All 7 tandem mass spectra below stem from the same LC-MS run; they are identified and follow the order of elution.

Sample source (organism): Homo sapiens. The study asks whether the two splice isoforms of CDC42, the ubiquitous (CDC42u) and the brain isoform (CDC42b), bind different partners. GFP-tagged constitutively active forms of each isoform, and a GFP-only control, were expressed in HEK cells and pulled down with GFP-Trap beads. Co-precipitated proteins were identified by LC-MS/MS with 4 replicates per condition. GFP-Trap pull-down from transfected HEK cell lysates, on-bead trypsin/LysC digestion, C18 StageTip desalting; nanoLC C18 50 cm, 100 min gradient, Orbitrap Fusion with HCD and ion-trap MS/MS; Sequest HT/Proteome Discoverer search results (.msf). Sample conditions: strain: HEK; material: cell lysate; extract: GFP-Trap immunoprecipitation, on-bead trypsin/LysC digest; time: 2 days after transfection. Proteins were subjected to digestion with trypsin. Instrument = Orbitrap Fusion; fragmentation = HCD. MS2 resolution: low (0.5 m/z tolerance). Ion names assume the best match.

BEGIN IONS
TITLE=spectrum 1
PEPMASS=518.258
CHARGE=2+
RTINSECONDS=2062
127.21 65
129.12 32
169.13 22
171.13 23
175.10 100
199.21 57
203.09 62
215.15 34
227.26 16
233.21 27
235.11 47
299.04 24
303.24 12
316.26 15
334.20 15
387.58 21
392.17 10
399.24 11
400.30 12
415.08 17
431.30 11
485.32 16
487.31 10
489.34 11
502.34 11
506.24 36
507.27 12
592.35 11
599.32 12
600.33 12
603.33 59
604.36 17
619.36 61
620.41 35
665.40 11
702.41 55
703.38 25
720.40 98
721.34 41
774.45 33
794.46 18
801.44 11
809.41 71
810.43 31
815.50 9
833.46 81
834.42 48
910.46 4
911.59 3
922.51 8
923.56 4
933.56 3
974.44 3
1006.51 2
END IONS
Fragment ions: 392.17 -> y3 | 506.24 -> y4 | 619.36 -> y5 | 720.40 -> y6 | 833.46 -> y7 | 203.09 -> b2 | 316.26 -> b3 | 815.50 -> y7-H2O | 399.24 -> b4-H2O | 502.34 -> a5 | 175.10 -> y1 or a2 | 507.27 -> y4 13C | 721.34 -> y6 13C | 834.42 -> y7 13C
Top hit: AMLTLNNCR
Estimated confidence: probable

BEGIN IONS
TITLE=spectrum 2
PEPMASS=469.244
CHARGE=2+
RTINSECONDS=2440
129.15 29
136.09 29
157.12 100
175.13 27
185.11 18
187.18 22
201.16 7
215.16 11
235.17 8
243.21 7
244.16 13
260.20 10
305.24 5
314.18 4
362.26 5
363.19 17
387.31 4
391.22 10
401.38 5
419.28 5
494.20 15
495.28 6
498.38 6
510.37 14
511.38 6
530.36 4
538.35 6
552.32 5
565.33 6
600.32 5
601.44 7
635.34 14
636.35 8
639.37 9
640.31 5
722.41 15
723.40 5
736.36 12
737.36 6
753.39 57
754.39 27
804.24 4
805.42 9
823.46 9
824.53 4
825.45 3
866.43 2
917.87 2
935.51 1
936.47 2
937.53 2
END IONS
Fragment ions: 260.20 -> y2 | 363.19 -> y3 | 510.37 -> y4 | 639.37 -> y5 | 753.39 -> y6 | 866.43 -> y7 | 185.11 -> b2 | 129.15 -> y1-H2O | 243.21 -> y2-NH3 | 736.36 -> y6-NH3 | 157.12 -> a2 | 511.38 -> y4 13C | 737.36 -> y6-NH3 13C | 754.39 -> y6 13C
Top hit: AINEFCLK
Estimated confidence: probable

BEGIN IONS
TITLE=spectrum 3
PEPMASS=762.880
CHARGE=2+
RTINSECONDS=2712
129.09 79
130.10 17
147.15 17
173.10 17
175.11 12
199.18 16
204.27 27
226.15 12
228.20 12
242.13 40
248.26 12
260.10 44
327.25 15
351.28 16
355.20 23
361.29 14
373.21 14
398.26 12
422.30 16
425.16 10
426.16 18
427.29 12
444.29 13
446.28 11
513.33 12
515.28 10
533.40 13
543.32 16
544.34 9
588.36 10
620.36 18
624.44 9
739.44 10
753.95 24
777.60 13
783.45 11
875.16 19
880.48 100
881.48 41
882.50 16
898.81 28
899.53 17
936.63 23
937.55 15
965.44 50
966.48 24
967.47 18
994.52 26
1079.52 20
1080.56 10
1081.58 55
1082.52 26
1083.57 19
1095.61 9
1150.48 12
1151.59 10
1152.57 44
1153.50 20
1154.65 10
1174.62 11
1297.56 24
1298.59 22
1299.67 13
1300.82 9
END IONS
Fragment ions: 147.15 -> y1 | 204.27 -> y2 | 351.28 -> y3 | 422.30 -> y4 | 624.44 -> y6 | 739.44 -> y7 | 965.44 -> y9 | 1079.52 -> y10 | 1150.48 -> y11 | 1297.56 -> y12 | 228.20 -> b2 | 446.28 -> b4 | 1174.62 -> b11 | 129.09 -> y1-H2O | 543.32 -> b5-NH3 | 753.95 -> parent-H2O 2+ | 966.48 -> y9 13C | 1080.56 -> y10 13C | 1151.59 -> y11 13C | 1298.59 -> y12 13C
Top hit: KVFANPEDCVAFGK
Estimated confidence: probable

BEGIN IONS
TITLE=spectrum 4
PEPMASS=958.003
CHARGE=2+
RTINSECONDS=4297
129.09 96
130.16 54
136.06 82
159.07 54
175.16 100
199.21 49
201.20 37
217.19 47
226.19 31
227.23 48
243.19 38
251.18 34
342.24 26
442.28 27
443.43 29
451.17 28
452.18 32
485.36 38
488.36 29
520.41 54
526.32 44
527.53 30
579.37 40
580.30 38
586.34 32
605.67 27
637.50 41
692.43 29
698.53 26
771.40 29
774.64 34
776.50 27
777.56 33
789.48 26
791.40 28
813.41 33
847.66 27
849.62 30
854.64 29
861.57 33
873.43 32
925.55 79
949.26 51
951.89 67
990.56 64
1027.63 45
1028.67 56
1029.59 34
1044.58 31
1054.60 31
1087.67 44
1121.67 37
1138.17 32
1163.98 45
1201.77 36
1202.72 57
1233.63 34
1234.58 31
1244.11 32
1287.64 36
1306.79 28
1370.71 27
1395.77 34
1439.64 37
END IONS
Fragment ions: 175.16 -> y1 | 520.41 -> y4 | 861.57 -> y7 | 990.56 -> y8 | 1202.72 -> y10 | 227.23 -> b2 | 925.55 -> b9 | 1054.60 -> b10 | 1395.77 -> b13 | 698.53 -> b13 2+ | 199.21 -> a2 | 442.28 -> a5 | 949.26 -> parent-H2O 2+
Top hit: LISGVSRPDEVLECIER
Estimated confidence: probable

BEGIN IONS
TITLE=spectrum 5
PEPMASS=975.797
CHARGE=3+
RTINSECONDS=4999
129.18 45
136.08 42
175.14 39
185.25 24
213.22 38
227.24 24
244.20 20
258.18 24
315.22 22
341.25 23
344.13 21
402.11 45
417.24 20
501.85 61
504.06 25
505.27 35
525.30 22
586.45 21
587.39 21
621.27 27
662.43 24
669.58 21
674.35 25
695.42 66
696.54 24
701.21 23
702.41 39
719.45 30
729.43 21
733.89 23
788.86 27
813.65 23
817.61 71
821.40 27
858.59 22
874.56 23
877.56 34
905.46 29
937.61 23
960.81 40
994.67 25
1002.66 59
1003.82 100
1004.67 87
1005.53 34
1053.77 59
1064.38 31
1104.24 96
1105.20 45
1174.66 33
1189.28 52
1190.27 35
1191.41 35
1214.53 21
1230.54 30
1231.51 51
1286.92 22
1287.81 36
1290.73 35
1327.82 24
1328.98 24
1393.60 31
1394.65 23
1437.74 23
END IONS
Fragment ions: 175.14 -> y1 | 505.27 -> y5 | 877.56 -> y8 | 1191.41 -> y11 | 1290.73 -> y12 | 1437.74 -> y13 | 817.61 -> y15 2+ | 874.56 -> y16 2+ | 960.81 -> y18 2+ | 1003.82 -> y19 2+ | 1053.77 -> y20 2+ | 1104.24 -> y21 2+ | 1189.28 -> y23 2+ | 937.61 -> y27 3+ | 402.11 -> b4 | 695.42 -> b14 2+ | 701.21 -> b7-H2O | 1230.54 -> b24-H2O 2+ | 719.45 -> y13 2+ or b7
Top hit: DDNGFGLTVSGDNPVFVQSVKEDGAAMR
Estimated confidence: secure
Intensity explained: 39%
Backbone bonds with an ion: 16 of 27
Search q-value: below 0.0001

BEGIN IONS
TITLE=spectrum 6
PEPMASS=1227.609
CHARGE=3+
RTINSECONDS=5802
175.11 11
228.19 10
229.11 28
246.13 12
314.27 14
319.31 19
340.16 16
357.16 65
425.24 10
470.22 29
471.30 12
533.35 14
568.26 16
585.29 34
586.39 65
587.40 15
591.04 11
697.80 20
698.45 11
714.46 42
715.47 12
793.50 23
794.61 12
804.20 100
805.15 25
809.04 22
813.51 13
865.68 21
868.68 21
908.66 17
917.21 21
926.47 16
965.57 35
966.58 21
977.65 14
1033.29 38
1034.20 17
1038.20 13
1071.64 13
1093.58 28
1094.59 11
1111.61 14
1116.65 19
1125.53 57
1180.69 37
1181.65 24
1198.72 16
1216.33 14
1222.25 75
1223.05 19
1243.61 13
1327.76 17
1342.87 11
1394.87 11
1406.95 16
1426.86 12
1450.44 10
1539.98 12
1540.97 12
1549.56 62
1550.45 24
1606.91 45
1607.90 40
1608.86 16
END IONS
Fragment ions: 175.11 -> y1 | 319.31 -> y3 | 533.35 -> y5 | 793.50 -> y7 | 965.57 -> y9 | 1093.58 -> y10 | 1180.69 -> y11 | 591.04 -> y11 2+ | 1394.87 -> y13 | 1606.91 -> y15 | 804.20 -> y15 2+ | 868.68 -> y16 2+ | 1033.29 -> y19 2+ | 229.11 -> b2 | 357.16 -> b3 | 470.22 -> b4 | 585.29 -> b5 | 809.04 -> b14 2+ | 865.68 -> b15 2+ | 917.21 -> b16 2+ | 1038.20 -> b18 2+ | 1539.98 -> y28-H2O 2+ | 340.16 -> b3-NH3 | 568.26 -> b5-NH3 | 471.30 -> b4 13C | 794.61 -> y7 13C | 966.58 -> y9 13C | 1094.59 -> y10 13C | 1181.65 -> y11 13C | 1607.90 -> y15 13C
Top hit: NNQLDPTSKEDFLNICIEPDTISKGDFITIGSR
Estimated confidence: probable

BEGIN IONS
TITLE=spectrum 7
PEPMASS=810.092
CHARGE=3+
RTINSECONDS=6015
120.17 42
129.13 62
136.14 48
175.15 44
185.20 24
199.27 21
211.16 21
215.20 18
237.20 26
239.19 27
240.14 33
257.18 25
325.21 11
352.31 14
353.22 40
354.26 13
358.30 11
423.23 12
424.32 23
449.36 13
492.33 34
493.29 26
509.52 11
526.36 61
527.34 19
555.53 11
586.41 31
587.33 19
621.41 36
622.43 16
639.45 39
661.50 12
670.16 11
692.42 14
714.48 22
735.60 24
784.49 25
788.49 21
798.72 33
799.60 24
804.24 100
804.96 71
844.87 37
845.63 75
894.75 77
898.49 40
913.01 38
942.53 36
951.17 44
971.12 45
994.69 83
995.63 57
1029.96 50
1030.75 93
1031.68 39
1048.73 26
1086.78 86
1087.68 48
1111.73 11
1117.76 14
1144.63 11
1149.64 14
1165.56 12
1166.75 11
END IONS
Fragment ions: 175.15 -> y1 | 844.87 -> y14 2+ | 894.75 -> y15 2+ | 951.17 -> y16 2+ | 994.69 -> y17 2+ | 1029.96 -> y18 2+ | 1086.78 -> y19 2+ | 257.18 -> b2 | 898.49 -> b9 | 239.19 -> b2-H2O | 352.31 -> b3-H2O | 423.23 -> b4-H2O | 424.32 -> b4-NH3 | 804.24 -> parent-H2O 3+ | 136.14 -> Y immonium
Top hit: QQLASLVGTMLAYSLTYRQER
Estimated confidence: probable
Intensity explained: 33%
Backbone bonds with an ion: 8 of 20
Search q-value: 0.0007